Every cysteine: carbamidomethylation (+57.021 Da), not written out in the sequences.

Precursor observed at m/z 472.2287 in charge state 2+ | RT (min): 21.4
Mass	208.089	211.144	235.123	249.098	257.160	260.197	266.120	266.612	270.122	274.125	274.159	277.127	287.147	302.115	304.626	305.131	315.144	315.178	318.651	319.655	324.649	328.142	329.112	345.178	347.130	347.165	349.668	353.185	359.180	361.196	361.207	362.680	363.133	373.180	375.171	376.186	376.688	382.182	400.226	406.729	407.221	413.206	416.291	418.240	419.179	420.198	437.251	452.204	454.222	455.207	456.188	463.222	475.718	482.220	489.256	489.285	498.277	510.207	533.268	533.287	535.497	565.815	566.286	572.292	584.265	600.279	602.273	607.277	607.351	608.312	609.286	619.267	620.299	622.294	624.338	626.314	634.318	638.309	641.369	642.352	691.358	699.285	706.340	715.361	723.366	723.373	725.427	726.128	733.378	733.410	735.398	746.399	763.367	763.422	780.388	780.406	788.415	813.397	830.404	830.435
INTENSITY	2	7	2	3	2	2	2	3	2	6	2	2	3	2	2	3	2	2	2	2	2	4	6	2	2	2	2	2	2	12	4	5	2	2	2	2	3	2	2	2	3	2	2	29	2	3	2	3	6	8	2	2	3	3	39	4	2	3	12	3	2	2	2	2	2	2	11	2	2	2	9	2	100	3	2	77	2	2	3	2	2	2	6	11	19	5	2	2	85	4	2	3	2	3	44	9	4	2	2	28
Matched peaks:
| m/z | ion |
|---|---|
| 361.20 | y2 +WR |
| 489.26 | y3 +Q |
| 626.31 | y4 +H |
| 723.37 | y5 +P |
| 780.39 | y6 +G |
| 455.21 | b4 |
| 609.29 | y4-NH3 |
| 706.34 | y5-NH3 |
| 763.37 | y6-NH3 |
| 382.18 | y6-NH3^2+ |
| 463.22 | p-H2O^2+ |
| 420.20 | int. GPHQ |
| 452.20 | int. HQW |
Putative peptide: YGPHQWR [0.98]
Modified residues: none; Elemental formula: C44H58N14O10; Theoretical neutral mass: 942.4460 Da; Mass error: -3.4 ppm; Backbone bonds with an ion: 5 of 6; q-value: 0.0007; Protein match: Beta-galactosidase (lacZ, Q8X685); Species: Escherichia coli; Specificity: one end was not made by the enzyme

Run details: The study covers Saccharomyces cerevisiae and Escherichia coli str. K-12 substr. W3110. Peptides were generated by digestion with trypsin. MS instrument: Bruker Daltonics timsTOF series.